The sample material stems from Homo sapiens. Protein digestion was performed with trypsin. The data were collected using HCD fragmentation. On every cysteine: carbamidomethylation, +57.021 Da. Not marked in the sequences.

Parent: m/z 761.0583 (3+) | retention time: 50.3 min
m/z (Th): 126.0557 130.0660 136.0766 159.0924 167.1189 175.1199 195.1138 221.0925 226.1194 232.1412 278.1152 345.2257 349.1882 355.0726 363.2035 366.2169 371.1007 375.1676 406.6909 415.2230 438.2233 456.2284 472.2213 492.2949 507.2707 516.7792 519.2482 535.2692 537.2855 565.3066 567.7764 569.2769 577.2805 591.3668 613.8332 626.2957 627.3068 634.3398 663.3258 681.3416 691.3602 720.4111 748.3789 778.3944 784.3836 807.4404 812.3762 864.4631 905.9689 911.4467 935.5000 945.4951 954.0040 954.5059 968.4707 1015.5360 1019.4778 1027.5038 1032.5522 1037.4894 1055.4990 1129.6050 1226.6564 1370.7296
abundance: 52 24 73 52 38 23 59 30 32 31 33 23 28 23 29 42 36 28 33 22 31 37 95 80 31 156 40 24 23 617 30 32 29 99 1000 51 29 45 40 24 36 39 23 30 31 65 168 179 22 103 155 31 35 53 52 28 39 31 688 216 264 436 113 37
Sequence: YGGPPPGWVGSPPPAGSEVFIGR
ID confidence: 99%
Not ruled out: -
Formula: C107H153N27O29
Share of listed intensity explained: 87%
From protein: Dead end protein homolog 1 (DND1, Q8IYX4)
Position in protein: 42-64
Species: Homo sapiens
Fragment matches: Imm-Y 136.08 | Imm-W 159.09 | int PP-CO 167.12 | y1+ 175.12 | int PP 195.11 | b2+ 221.09 | int PAG 226.12 | y2+ 232.14 | b3+ 278.12 | y3+ 345.23 | int GPPP 349.19 | int PPPA 363.20 | b4+ 375.17 | b5+ 472.22 | y4+ 492.29 | y10++ 516.78 | int PPPGW 535.27 | int PPGWV 537.29 | y11++ 565.31 | b6+ 569.28 | y5+ 591.37 | y12++ 613.83 | b7+ 626.30 | int PPPGWV 634.34 | y6+ 720.41 | a8+ 784.38 | y7+ 807.44 | b8+ 812.38 | y8+ 864.46 | b9+ 911.45 | y9+ 935.50 | y19++ 954.00 | y19++ isotope 954.51 | b10+ 968.47 | a11+ 1027.50 | y10+ 1032.55 | b11-H2O+ 1037.49 | b11+ 1055.50 | y11+ 1129.61 | y12+ 1226.66